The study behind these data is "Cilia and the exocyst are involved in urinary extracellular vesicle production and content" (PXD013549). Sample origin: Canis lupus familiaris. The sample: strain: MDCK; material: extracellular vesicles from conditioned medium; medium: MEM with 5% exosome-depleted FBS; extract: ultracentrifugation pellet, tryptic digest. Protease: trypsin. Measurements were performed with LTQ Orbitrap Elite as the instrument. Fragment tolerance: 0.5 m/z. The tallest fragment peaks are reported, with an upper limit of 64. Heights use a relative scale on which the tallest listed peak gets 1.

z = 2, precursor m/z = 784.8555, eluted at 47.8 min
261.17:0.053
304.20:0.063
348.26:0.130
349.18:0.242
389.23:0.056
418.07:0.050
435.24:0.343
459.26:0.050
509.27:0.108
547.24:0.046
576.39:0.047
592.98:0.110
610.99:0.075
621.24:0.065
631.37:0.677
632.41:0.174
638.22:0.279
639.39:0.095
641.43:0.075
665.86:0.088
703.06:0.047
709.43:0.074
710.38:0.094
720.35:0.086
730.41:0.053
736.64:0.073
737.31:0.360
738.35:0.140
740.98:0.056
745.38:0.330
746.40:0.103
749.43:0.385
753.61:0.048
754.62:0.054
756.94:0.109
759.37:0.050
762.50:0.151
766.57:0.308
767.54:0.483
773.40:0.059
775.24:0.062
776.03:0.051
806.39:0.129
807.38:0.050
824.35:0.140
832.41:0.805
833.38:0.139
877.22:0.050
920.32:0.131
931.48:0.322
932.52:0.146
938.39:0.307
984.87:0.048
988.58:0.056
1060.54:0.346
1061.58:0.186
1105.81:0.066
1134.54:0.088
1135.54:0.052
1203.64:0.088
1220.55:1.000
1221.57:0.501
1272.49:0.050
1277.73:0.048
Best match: (cam)-YQC(cam)EVSNPVSSNK
How sure: medium
Close rivals: none in contention
Neutral mass: 1567.696 Da
Peak identities: y2 = 261.17 | y3 = 348.26 | y4 = 435.24 | y6 = 631.37 | y7 = 745.38 | y8 = 832.41 | y9 = 931.48 | y10 = 1060.54 | y11 = 1220.55 | y11++ = 610.99 | b2 = 349.18 | b3 = 509.27 | b4 = 638.22 | b5 = 737.31 | b6 = 824.35 | b7 = 938.39 | b9 = 1134.54 | y12-H2O++ = 665.86 | b4-NH3 = 621.24 | b5-NH3 = 720.35 | b6-H2O = 806.39 | b7-H2O = 920.32 | a5 = 709.43 | y11-NH3 or b10-H2O = 1203.64 | y6 13C = 632.41 | b4 13C = 639.39 | b5 13C = 738.35 | y7 13C = 746.40 | y8 13C = 833.38 | y9 13C = 932.52 | y10 13C = 1061.58 | b9 13C = 1135.54